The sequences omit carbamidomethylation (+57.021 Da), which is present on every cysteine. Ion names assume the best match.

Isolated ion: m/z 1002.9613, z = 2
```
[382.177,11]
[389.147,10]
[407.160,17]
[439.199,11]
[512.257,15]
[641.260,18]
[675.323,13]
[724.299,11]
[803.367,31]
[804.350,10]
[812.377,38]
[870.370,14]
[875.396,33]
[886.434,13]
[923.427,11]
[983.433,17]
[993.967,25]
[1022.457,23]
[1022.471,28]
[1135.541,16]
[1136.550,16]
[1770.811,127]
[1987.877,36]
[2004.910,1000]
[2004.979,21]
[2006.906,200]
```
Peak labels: 512.257 y4; 675.323 y5; 875.396 y7; 1022.471 y8; 1135.541 y9; 812.377 y14++; 1770.811 y15; 382.177 b3; 439.199 b4; 641.260 b6; 870.370 b8; 983.433 b9; 803.367 y14-H2O++; 724.299 b7-H2O; 993.967 prec-H2O++; 2004.910 prec; 407.160 int(FGSD); 1136.550 y9 M+1
Top candidate: YAFGSDTQLFAEYAHER
How sure: confident
Error: +3.3 ppm
Backbone bonds with an ion: 9 of 16
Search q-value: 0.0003
Observed mass: 2003.908 Da
Order taken from the database: Y1-A2, S5-D6, T7-Q8, A11-E12, A14-R17

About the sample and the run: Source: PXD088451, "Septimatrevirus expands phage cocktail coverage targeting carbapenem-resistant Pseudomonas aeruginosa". Proteins were proteolysed with trypsin. Spectra from timsTOF HT.